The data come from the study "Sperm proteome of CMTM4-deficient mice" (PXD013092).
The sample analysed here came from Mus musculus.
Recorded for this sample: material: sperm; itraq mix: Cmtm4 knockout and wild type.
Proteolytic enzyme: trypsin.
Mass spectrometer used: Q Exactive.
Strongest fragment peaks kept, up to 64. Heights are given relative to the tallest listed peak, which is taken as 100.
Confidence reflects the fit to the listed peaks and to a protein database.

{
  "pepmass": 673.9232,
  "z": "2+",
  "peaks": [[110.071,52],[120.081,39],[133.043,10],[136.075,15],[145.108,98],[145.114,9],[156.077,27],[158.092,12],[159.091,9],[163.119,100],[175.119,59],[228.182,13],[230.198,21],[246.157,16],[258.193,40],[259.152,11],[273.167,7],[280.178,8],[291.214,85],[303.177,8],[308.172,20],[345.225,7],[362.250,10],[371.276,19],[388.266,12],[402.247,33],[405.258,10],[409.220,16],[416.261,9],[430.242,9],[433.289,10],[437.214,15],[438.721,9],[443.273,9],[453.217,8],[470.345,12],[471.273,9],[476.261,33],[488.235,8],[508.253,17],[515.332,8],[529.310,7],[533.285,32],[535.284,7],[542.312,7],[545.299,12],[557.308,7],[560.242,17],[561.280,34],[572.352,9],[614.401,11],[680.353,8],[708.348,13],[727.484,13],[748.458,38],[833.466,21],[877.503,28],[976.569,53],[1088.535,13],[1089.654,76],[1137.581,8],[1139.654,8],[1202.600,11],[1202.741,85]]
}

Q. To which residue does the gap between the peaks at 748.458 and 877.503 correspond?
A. With a residue mass of 129.043, glutamate (E) matches the gap of 129.045.

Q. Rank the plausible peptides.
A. (itraq4)-IIVEK(itraq4)PFGR (0.99)

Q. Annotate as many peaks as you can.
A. 175.119 y1+ +R | 476.261 y4+ +PFG | 748.458 y5+ +K(itraq4) | 877.503 y6+ +E | 976.569 y7+ +V | 1089.654 y8+ +I | 258.193 b1+ +(itraq4)-I | 371.276 b2+ +I | 470.345 b3+ +V | 158.092 y1-NH3+ | 230.198 a1+ | 614.401 internal IVEK(itraq4) | 120.081 imm(F) | 145.108 tag ion

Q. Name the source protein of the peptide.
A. Glucose-6-phosphate 1-dehydrogenase 2 (G6pd2, P97324), residues 167 to 175 (not unique: other genes encoding it, 1).

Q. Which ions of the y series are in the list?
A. y1, y4, y5, y6, y7 and y8.

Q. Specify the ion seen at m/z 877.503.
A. m/z 877.503 is y6+: the last 6 residues (EKPFGR), charge 1+.

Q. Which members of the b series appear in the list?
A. b1, b2 and b3.